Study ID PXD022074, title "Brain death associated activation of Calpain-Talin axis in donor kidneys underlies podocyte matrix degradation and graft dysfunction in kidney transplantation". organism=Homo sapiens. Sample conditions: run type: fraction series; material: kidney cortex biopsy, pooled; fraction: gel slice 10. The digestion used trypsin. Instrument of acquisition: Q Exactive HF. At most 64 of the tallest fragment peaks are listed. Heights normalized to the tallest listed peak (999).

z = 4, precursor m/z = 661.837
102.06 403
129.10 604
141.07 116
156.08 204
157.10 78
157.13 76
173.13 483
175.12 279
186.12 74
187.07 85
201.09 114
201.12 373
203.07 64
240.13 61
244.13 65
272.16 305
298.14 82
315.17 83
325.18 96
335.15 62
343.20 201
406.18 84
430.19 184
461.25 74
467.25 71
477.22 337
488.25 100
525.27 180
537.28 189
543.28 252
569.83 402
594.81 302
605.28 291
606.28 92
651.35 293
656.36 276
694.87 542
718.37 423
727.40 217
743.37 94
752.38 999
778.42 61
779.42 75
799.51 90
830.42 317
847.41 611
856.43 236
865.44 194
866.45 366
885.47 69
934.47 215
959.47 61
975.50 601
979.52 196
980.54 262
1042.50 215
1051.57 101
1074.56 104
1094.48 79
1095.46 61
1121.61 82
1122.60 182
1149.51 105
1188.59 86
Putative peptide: ADDKLIAEEGVDSLNVKELQAAC[+57.0215]R [0.99]
Theoretical neutral mass: 2643.3174 Da
Backbone bonds with an ion: 21 of 23
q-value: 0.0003
Measured neutral mass: 2643.319 Da
Order taken from the database: A1-D2, D3-K4
Peak identities:
175.12  y1
335.15  y2
406.18  y3
477.22  y4
605.28  y5
718.37  y6
847.41  y7
975.50  y8
488.25  y8^2
1074.56  y9
594.81  y10^2
651.35  y11^2
694.87  y12^2
752.38  y13^2
830.42  y15^2
959.47  y17^2
187.07  b2
430.19  b4
543.28  b5
656.36  b6
727.40  b7
856.43  b8
1042.50  b10
743.37  y13-18^2
525.27  b5-18
129.10  internal-GV-28
157.10  internal-GV
173.13  internal-SL-28
201.09  internal-AE
201.12  internal-SL
203.07  internal-DS
244.13  internal-DK
315.17  internal-SLN
102.06  imm. E